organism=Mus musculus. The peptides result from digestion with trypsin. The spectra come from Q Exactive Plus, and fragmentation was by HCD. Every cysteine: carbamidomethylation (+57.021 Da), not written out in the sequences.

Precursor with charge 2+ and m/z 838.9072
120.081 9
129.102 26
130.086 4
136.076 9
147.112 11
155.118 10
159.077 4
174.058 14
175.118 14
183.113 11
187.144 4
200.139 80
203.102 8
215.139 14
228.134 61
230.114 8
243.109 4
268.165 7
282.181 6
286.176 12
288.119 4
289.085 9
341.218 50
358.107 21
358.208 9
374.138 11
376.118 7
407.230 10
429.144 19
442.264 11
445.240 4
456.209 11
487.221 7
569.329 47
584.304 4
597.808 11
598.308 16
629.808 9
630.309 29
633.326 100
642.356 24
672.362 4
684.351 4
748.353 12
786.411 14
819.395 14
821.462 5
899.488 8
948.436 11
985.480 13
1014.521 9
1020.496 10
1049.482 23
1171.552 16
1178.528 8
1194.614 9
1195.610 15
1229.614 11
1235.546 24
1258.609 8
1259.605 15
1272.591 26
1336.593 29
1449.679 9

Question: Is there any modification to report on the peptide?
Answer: Yes. Mods: oxidation on M13.

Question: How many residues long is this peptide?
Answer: 15 amino acid residues.

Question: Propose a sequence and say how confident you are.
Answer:
* NLLTGETEADPEM(ox)IK, 99%

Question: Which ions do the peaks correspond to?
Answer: y5 (633.326) | a2 (200.139) | b2 (228.134) | b3 (341.218) | y5-CH4SO (569.329) | y12 (1336.593) | y1-H2O (129.102) | y12-CH4SO (1272.591) | y11 (1235.546) | y9 (1049.482) | y11-CH4SO (1171.552) | internal LT (215.139) | y7 (819.395) | y9-CH4SO (985.480) | y6 (748.353) | y8 (948.436) | internal PEM(ox) (374.138) | b4 (442.264) | y1 (147.112) | y3 (407.230) | y13 (1449.679) | y10 (1178.528) | internal PEM(ox)I (487.221) | y6-CH4SO (684.351) | internal TG (159.077) | internal TGE (288.119) | internal LT-CO (187.144) | y1-NH3 (130.086)

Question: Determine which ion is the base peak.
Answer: What appears at m/z 633.326 is y5, namely the last 5 residues (PEMIK), charge 1+.

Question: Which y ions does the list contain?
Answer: y1, y3, y5, y6, y7, y8, y9, y10, y11, y12 and y13.

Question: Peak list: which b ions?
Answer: b2, b3 and b4.